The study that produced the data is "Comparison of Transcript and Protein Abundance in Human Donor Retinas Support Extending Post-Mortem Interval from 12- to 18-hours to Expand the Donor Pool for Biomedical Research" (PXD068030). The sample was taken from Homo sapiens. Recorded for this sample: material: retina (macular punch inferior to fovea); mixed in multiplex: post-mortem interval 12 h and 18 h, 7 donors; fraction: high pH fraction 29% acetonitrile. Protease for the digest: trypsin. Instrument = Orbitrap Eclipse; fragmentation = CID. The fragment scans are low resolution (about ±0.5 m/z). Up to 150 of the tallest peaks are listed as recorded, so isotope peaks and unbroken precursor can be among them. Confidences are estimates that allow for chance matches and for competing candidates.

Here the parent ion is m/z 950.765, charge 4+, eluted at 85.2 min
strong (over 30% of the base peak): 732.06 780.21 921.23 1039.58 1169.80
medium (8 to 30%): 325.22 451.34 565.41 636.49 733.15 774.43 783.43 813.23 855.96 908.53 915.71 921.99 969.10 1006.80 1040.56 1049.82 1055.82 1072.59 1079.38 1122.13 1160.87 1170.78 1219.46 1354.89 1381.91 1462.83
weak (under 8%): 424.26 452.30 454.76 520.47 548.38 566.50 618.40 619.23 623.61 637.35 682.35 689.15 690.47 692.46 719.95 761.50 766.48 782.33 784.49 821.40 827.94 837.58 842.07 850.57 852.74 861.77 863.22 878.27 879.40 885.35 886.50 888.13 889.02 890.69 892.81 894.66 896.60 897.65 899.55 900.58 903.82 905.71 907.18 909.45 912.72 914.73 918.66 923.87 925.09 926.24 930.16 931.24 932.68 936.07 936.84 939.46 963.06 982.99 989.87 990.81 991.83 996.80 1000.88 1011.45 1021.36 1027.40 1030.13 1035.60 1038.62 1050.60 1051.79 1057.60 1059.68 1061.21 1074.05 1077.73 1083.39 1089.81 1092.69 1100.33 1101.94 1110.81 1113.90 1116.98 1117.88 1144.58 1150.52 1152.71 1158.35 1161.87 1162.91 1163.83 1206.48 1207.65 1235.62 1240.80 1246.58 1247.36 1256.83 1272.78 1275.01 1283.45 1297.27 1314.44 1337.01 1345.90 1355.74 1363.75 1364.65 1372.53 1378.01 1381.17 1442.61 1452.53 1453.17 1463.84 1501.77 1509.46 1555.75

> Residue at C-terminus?
Lysine [K].

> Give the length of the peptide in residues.
Peptide length = 25 residues.

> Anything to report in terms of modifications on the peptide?
Yes, a TMTpro tag on the N-terminus, a TMTpro tag on K16 and a TMTpro tag on K25.

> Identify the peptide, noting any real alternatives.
{"(+304.21)-VEVEFMPVQVPNDEEK(+304.21)NDPVLFANK(+304.21)": "almost certain"}

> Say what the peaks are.
y1	451.34
y1 iso1	452.30
y2	565.41
y2 iso1	566.50
y3	636.49
y3 iso1	637.35
b10++	732.06
b4	761.50
y15+++	780.21
y4	783.43
y4 iso1	784.49
y16+++	813.23
y17+++	855.96
y5	896.60
y5 iso1	897.65
b5	908.53
b5 iso1	909.45
y19+++	921.23
y12++	1006.80
b6	1039.58
b6 iso1	1040.56
y7	1092.69
y15-H2O++	1160.87
y15++	1169.80
y16++	1219.46
b8	1235.62
b18++	1354.89
b9	1363.75
b9 iso1	1364.65
b10	1462.83
b10 iso1	1463.84

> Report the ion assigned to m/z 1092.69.
m/z 1092.69 is labelled y7, which refers to the last 7 residues (PVLFANK), charge 1+.

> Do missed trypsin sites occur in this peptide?
1; cleavage was missed after K16.

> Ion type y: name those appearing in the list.
y1, y2, y3, y4, y5, y7, y12, y15, y16, y17 and y19.